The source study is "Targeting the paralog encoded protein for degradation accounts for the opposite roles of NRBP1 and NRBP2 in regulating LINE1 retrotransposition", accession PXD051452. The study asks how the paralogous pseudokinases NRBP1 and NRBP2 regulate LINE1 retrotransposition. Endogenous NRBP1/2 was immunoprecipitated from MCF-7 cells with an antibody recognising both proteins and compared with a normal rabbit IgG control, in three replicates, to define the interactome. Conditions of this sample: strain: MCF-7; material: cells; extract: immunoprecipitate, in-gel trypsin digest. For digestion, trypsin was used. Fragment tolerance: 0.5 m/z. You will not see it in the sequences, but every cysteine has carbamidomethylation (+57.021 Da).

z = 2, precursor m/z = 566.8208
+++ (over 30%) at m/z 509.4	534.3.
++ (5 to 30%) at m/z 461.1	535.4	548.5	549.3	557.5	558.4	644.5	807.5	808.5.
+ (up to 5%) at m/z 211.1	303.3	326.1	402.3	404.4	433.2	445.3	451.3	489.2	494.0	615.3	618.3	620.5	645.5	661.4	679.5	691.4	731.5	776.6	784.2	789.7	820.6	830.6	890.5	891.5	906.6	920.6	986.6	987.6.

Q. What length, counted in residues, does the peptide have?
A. It contains 9 residues.

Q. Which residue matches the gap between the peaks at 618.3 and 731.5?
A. The two peaks differ by 113.2; this matches leucine or isoleucine (L/I), residue mass 113.1.

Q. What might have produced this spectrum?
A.
1. DPLYEIVRK (prob. 0.99)

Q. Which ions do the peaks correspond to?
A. 509.4 [y8++] | 557.5 [prec-H2O++] | 644.5 [y5+] | 807.5 [y6+] | 461.1 [y7++] | 808.5 [y6+ isotope] | 326.1 [b3+] | 489.2 [b4+] | 645.5 [y5+ isotope] | 618.3 [b5+] | 402.3 [y3+] | 404.4 [y6++] | 731.5 [b6+] | 920.6 [y7+] | 303.3 [y2+]

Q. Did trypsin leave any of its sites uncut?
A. It contains 1, located after R8.

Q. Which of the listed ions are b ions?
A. b3, b4, b5 and b6.